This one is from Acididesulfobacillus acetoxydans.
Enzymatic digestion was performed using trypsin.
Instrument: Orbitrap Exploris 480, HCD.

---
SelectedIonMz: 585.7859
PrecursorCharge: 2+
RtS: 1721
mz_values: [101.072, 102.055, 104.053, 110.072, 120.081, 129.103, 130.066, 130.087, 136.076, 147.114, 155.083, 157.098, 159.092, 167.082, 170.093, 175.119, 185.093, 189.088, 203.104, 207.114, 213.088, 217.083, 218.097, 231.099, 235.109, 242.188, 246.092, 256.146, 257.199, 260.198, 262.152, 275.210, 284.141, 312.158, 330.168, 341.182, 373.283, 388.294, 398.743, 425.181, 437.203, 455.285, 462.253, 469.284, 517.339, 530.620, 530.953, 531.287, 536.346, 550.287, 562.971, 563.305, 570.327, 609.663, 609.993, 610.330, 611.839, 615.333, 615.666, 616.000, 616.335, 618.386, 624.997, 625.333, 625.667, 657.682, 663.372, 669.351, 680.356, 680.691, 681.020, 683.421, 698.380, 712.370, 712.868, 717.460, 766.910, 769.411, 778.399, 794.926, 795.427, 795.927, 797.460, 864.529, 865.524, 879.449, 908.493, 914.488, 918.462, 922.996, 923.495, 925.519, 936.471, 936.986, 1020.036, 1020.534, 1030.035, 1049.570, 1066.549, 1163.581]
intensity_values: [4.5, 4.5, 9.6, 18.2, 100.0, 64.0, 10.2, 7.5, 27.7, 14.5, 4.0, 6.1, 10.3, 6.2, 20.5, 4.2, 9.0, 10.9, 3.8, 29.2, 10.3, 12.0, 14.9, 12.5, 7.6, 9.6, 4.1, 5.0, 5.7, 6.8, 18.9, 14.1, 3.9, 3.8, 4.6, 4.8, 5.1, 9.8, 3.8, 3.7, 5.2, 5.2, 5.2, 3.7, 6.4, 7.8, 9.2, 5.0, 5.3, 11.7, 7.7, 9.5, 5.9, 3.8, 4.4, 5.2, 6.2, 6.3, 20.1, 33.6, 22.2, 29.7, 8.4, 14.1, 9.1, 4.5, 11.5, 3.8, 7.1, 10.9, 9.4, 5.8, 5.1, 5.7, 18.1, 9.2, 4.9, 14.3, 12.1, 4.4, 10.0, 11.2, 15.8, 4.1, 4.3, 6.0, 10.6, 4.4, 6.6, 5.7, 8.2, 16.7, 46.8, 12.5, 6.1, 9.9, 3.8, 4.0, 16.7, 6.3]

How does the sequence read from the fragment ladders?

The neutral mass of the precursor (m/z 585.7859, 2+) is 1169.557 Da.

Take water plus a proton (19.018) as the start and read the y series from the C-terminus:
y1 175.119: +156.101 = R
y3 437.203: +262.084 = maybe D + F, or M + M; order not shown
y4 550.287: +113.084 = L/I
y5 663.372: +113.085 = L/I
y6 778.399: +115.027 = D
y7 879.449: +101.050 = T
y8 936.471: +57.022 = G
Taking the last y ion from MH+ leaves 234.09 = maybe A + Y, or F + S, or H + P; order not shown

Sequence with mass gaps: (234.09 Da)GTDLL(262.084 Da)R. I and L are not distinguished.

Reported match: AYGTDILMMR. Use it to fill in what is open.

234.09 = AY (calculated 234.100)
262.084 = MM (calculated 262.081)
Its calculated mass is 1169.557 Da, and the precursor gives 1169.557.

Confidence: 90%
Fragment annotation:
175.12 → y1
437.20 → y3
550.29 → y4
663.37 → y5
778.40 → y6
879.45 → y7
936.47 → y8
235.11 → b2
918.46 → y8-H2O
207.11 → a2
104.05 → imm(M)
136.08 → imm(Y)
Probably co-isolated: NMQNFYLLK (2+), giving y1 147.11, b2 246.09, y2 260.20, y3 373.28, y4 536.35, y5 683.42, y6 797.46, y7 925.52